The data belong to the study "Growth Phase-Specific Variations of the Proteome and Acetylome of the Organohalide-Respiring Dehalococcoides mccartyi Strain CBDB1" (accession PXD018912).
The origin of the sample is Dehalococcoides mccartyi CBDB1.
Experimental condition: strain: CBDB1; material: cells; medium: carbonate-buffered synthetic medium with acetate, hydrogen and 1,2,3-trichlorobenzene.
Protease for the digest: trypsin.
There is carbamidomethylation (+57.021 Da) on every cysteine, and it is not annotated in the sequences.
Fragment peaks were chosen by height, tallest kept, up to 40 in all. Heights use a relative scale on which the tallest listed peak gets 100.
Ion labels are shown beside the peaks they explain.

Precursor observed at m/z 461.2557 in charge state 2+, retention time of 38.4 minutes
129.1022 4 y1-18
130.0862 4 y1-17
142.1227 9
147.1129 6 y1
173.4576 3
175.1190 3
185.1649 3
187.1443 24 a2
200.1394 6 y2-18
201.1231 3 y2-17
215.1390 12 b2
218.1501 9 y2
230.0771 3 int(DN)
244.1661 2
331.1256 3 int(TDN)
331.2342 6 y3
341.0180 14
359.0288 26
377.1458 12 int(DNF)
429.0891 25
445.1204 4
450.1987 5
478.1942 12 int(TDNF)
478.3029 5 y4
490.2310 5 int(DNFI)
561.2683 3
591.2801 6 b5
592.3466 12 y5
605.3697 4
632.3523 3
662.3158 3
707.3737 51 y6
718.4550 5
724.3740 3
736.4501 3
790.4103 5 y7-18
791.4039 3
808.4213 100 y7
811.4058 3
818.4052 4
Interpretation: ITDNFIAK - very high
Mods: none
Molecular formula: C42H68N10O13
Monoisotopic mass: 920.4967 Da
Error: +0.1 ppm
Intensity explained: 69%
Bond coverage: 7 of 7
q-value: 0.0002
From protein: Ribosome-recycling factor (frr, Q3ZZC4)
Neutral mass: 920.497 Da